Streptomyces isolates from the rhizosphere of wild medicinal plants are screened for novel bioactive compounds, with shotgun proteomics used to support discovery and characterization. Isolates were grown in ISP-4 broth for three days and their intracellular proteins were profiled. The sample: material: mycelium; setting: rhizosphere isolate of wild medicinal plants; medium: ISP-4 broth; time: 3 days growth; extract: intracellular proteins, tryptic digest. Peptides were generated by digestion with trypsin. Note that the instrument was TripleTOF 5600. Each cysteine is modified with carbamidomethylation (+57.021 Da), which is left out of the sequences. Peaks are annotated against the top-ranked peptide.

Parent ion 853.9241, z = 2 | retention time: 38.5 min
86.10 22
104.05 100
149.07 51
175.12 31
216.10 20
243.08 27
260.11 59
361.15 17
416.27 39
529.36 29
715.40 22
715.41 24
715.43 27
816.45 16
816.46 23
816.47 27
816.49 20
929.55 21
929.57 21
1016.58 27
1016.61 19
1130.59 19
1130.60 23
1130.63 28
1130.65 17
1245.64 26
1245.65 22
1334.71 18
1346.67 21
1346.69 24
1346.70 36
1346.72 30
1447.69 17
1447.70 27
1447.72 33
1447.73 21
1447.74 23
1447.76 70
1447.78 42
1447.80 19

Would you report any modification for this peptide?
Nope.

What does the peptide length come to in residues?
14 amino acid residues.

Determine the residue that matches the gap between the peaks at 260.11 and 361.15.
Here the gap is 101.04, a match for threonine (T) with its residue mass of 101.05.

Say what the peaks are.
y1 +R at 175.12, y3 +LQ at 416.27, y5 +WL at 715.43, y6 +T at 816.47, y7 +L at 929.55, y8 +S at 1016.58, y9 +N at 1130.63, y10 +D at 1245.65, y11 +T at 1346.70, y12 +T at 1447.76, b2 +MQ at 260.11, b3 +T at 361.15, b2-NH3 at 243.08, imm. L/I at 86.10, imm. M at 104.05

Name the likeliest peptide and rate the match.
{"MQTTDNSLTWLLQR": "near certain"}

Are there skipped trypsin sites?
It has none.